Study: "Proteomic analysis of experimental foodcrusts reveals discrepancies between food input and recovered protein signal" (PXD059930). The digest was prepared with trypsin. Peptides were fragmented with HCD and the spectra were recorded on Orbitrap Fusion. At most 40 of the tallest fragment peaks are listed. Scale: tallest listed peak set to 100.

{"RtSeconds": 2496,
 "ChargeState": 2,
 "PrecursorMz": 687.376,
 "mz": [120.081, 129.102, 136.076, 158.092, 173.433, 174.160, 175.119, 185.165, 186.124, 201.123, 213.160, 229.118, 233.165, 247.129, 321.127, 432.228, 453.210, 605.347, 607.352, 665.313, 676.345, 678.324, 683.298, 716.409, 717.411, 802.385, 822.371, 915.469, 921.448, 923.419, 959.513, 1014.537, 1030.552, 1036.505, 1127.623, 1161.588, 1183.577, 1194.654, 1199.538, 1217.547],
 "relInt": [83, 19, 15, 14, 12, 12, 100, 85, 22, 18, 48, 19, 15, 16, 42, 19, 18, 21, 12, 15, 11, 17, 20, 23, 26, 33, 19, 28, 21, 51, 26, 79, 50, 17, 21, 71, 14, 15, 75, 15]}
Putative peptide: VIMATNRIDILD
Reliability: 45%
Lower-ranked matches: VLMATNRIDILD (45%)
Mass alone cannot separate the I and L versions.
Observed mass: 1372.737 Da
Peak identities for the first candidate: a2 = 185.165, b2 = 213.160, y2-18 = 229.118, y2 = 247.129, y8 = 959.513, b9 = 1014.537, y9 = 1030.552, b10 = 1127.623, y10 = 1161.588